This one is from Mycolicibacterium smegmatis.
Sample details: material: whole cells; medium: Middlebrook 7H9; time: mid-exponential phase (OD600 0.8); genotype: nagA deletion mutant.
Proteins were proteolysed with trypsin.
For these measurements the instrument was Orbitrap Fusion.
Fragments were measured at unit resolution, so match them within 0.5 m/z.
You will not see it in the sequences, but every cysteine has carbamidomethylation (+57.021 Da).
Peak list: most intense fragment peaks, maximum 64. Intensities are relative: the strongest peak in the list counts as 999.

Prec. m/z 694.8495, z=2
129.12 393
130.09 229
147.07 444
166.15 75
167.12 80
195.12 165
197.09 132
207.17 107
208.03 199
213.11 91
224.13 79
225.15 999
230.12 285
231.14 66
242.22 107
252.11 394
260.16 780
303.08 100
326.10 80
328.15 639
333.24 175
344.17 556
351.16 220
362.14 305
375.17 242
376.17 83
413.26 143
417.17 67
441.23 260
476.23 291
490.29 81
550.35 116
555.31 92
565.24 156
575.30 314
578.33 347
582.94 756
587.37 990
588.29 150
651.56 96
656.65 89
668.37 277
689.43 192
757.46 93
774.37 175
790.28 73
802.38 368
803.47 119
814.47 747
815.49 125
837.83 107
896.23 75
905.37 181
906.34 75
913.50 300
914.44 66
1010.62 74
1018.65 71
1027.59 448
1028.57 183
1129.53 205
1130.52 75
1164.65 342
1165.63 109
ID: SHHNVGGLPDDLK
Conf.: 0.99
Could also be: none
Mods: none
Formula: C59H93N19O20
Monoisotopic mass: 1387.6844 Da
Error: +0.0 ppm
Matched intensity: 67%
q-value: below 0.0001
Species: Mycolicibacterium smegmatis
Stretches of unproven order: none
Fragment assignments:
129.12 393 y1-H2O
130.09 229 none
147.07 444 y1
166.15 75 none
167.12 80 none
195.12 165 none
197.09 132 a2
207.17 107 b2-H2O
208.03 199 none
213.11 91 none
224.13 79 none
225.15 999 b2
230.12 285 none
231.14 66 none
242.22 107 y2-H2O
252.11 394 none
260.16 780 y2
303.08 100 none
326.10 80 none
328.15 639 none
333.24 175 none
344.17 556 b3-H2O
351.16 220 none
362.14 305 b3
375.17 242 y3
376.17 83 y3 M+1
413.26 143 none
417.17 67 none
441.23 260 none
476.23 291 b4
490.29 81 y4
550.35 116 none
555.31 92 none
565.24 156 b11(2+)
575.30 314 b5
578.33 347 none
582.94 756 y11(2+)
587.37 990 y5
588.29 150 y5 M+1
651.56 96 y12(2+)
656.65 89 none
668.37 277 none
689.43 192 b7
757.46 93 y7
774.37 175 none
790.28 73 none
802.38 368 b8
803.47 119 b8 M+1
814.47 747 y8
815.49 125 y8 M+1
837.83 107 none
896.23 75 none
905.37 181 none
906.34 75 none
913.50 300 y9
914.44 66 y9 M+1
1010.62 74 y10-NH3
1018.65 71 none
1027.59 448 y10
1028.57 183 y10 M+1
1129.53 205 b11
1130.52 75 b11 M+1
1164.65 342 y11
1165.63 109 y11 M+1